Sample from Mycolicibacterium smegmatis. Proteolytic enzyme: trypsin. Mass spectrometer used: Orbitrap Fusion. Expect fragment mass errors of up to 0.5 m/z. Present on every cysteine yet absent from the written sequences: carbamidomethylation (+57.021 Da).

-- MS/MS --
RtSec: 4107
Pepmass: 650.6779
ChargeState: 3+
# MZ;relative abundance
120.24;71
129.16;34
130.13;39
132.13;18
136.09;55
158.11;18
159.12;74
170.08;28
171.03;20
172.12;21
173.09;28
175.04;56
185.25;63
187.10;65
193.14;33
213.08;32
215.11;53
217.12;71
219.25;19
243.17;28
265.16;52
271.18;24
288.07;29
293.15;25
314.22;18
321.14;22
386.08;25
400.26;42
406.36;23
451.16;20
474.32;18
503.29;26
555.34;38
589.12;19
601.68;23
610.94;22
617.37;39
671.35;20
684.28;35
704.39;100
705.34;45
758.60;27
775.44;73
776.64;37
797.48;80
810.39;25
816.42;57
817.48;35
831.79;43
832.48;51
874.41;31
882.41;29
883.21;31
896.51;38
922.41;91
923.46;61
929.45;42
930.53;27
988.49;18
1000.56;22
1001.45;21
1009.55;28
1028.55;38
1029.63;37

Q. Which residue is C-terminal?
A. Arginine (R).

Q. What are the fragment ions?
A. 175.04 (y1 +R); 503.29 (y4 +SQL); 617.37 (y5 +N); 704.39 (y6 +S); 775.44 (y7 +A); 922.41 (y8 +F); 882.41 (y16^2); 173.09 (b3^2 +WTG); 816.42 (b7); 929.45 (b8 +L); 1028.55 (b9 +V); 158.11 (y1-NH3); 271.18 (y2-NH3); 288.07 (b2 or y2); 831.79 (b15^2 or y15^2); 120.24 (Imm-F); 159.12 (Imm-W); 705.34 (y6 M+1); 776.64 (y7 M+1); 817.48 (b7 M+1); 923.46 (y8 M+1); 930.53 (b8 M+1)

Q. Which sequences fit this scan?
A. WTGTRVDLVFASNSQLR
Estimated confidence: 0.99